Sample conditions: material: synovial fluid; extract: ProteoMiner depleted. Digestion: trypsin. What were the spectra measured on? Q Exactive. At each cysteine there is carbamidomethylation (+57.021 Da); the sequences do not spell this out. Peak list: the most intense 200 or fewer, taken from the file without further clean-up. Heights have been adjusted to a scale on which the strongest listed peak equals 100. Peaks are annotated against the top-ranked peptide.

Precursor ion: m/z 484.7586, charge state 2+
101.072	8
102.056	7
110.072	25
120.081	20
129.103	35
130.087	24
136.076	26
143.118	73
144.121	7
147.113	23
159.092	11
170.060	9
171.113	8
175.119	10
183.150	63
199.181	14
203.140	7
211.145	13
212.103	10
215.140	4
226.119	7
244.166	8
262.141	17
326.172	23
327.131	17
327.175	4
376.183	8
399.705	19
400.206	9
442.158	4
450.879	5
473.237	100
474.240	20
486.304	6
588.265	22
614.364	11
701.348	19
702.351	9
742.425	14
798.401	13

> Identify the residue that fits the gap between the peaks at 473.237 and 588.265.
The separation is 115.028, consistent with aspartate (D) at residue mass 115.027.

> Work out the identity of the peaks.
y1 147.11
y2 262.14
y3 376.18
y4 473.24
y5 588.27
y6 701.35
y7 798.40
y7++ 399.71
b2 171.11
y1-H2O 129.10
y1-NH3 130.09
a2 143.12
internal-IP-CO 183.15
internal-IP 211.15
internal-PN 212.10
internal-PLD 326.17
internal-DPN 327.13
internal-DPND 442.16
a2 iso1 144.12
internal-PLD iso1 327.18
y7++ iso1 400.21
y4 iso1 474.24
y6 iso1 702.35

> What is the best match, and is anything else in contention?
GIPLDPNDK, very strong, 99%

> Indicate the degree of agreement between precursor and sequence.
The error is +5.3 ppm relative to the theoretical m/z of 484.7560.

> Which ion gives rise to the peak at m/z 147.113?
That's y1 at m/z 147.113, in other words the last residue (K), charge 1+.